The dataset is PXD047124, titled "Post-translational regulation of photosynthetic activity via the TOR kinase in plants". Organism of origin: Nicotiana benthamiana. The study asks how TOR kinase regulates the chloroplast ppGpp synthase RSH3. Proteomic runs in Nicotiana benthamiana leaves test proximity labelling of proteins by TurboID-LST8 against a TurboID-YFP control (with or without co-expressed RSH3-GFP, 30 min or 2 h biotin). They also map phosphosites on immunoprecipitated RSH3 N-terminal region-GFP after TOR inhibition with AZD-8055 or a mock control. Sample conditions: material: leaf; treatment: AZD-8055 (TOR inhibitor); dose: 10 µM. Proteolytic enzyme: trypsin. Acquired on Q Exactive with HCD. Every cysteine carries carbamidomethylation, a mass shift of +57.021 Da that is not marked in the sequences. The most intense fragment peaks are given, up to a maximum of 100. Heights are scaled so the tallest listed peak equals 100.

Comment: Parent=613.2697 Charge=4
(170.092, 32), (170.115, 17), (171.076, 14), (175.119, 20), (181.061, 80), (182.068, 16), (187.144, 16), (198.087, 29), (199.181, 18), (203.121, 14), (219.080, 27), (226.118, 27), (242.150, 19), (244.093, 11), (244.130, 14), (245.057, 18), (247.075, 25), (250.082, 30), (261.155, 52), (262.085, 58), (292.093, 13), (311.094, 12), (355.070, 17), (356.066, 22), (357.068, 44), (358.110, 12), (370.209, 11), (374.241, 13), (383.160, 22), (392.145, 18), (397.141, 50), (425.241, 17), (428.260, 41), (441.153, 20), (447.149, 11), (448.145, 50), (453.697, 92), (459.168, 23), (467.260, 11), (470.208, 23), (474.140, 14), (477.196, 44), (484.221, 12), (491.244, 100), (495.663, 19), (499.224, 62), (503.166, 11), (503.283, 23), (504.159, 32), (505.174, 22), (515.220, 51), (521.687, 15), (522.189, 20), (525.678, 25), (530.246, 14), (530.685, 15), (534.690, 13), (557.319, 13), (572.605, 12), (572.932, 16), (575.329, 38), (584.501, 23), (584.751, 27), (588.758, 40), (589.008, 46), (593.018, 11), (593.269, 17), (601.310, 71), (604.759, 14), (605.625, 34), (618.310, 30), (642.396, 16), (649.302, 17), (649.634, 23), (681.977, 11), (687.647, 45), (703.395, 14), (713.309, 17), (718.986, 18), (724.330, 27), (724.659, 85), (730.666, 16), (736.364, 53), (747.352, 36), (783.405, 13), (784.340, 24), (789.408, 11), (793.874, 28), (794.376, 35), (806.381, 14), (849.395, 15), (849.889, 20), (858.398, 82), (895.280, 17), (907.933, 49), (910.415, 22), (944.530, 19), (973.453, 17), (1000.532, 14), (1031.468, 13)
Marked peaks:
261.155,y2
374.241,y3
503.283,y4
618.310,y5
747.352,y6
910.415,y7
736.364,y11 2+
491.244,y11 3+
793.874,y12 2+
858.398,y13 2+
572.605,y13 3+
907.933,y14 2+
605.625,y14 3+
973.453,y15 2+
649.302,y15 3+
687.647,y16 3+
262.085,b2
505.174,b4
244.130,y2-NH3
849.395,y13-H2O 2+
849.889,y13-NH3 2+
198.087,b2-CH4SO
245.057,b2-NH3
649.634,y15 3+ M+1
794.376,y12 2+ M+1
Candidate sequences:
* NM[+15.9949]QDMVEDYRNKYEDEINK - 99%
Modifications: oxidation on M2 | Elemental formula: C101H156N28O39S2 | Error: -1.2 ppm | Explained intensity: 31% | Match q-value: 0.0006 | Observed mass: 2449.050 Da | Order not fixed by the main ion series: N1-M2, Y9-K12, N18-K19